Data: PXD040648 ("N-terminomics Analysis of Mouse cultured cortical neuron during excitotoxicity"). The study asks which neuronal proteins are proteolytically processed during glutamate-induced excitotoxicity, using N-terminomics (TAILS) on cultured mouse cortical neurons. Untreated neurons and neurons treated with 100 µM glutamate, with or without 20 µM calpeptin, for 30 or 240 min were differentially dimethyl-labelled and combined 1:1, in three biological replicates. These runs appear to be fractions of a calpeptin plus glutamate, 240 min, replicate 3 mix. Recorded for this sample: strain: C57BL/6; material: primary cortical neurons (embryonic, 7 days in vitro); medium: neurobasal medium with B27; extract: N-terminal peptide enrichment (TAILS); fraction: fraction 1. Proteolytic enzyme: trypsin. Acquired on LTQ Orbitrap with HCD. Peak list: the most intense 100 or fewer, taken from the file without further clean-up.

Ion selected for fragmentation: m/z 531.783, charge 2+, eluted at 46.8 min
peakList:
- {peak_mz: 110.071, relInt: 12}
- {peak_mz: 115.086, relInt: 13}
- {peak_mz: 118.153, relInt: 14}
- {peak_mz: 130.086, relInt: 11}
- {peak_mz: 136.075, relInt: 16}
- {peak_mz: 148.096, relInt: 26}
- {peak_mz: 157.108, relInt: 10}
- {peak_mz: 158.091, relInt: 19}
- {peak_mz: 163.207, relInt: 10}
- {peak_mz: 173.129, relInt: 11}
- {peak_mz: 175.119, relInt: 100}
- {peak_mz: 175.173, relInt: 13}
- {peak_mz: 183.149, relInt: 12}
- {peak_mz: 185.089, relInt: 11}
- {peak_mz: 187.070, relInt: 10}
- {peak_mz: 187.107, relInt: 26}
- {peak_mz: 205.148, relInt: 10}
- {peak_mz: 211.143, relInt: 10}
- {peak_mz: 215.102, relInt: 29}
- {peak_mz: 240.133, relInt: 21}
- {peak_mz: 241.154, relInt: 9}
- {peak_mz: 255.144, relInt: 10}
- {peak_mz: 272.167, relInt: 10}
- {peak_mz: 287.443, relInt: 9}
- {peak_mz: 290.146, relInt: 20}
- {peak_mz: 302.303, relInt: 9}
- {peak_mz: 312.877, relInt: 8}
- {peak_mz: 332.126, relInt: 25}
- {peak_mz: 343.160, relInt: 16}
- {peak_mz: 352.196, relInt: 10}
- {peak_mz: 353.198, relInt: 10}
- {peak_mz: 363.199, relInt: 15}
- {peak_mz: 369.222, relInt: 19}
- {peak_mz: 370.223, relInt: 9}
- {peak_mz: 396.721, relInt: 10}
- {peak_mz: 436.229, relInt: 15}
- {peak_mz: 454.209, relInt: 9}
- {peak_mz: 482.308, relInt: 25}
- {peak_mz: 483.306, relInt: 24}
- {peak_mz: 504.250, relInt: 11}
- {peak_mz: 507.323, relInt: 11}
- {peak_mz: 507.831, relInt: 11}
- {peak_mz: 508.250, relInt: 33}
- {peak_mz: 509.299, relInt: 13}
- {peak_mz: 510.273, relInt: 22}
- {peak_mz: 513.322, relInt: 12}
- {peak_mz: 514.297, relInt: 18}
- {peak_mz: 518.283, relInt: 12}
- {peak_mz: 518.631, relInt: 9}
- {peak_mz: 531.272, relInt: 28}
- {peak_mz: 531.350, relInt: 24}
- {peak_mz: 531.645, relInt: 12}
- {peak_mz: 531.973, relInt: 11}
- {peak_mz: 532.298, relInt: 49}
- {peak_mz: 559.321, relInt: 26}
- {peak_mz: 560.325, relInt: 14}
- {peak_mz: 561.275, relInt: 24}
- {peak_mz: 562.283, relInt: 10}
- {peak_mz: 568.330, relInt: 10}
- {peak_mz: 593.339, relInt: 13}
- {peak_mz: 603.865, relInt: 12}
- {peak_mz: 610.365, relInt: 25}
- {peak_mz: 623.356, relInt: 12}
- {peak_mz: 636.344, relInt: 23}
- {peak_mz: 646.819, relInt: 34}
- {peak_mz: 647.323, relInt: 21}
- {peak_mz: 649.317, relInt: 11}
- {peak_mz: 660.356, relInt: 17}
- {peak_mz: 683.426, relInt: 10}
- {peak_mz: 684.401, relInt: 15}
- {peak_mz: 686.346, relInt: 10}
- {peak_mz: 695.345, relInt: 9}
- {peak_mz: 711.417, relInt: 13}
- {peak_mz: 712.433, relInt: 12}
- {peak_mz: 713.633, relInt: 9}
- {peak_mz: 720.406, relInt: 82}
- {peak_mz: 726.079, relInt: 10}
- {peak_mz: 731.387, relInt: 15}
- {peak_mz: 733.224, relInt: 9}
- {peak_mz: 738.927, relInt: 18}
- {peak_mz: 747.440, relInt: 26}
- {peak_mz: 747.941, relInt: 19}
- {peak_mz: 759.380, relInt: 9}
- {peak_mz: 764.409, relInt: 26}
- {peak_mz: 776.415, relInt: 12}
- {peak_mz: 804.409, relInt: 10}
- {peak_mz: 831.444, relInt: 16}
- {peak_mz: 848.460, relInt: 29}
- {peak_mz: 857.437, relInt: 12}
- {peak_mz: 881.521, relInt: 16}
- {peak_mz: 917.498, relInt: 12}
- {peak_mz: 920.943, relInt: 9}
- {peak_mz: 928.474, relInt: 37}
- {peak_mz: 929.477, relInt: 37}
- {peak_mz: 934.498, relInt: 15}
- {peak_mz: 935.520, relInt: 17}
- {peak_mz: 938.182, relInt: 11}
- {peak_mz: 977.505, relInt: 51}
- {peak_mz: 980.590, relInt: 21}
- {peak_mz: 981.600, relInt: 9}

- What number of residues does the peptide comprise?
  9 residues.

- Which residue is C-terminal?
  R (arginine).

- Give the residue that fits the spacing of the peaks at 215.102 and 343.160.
  The distance between the peaks is 128.058, which fits the residue mass of glutamine (Q), 128.059.

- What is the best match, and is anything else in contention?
  (me2)-GEQPIFSTR
Match confidence: good
Close rivals: none close

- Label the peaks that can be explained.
  157.108: y1-H2O
158.091: y1-NH3
175.119: y1
187.107: a2
215.102: b2
343.160: b3
352.196: y6-NH3++
363.199: y3
510.273: y4
623.356: y5
720.406: y6
831.444: y7-NH3
848.460: y7
977.505: y8

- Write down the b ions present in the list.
  b2 and b3.

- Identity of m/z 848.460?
  Peak at m/z 848.460, assigned y7: the last 7 residues (QPIFSTR), charge 1+.

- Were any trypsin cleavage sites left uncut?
  None.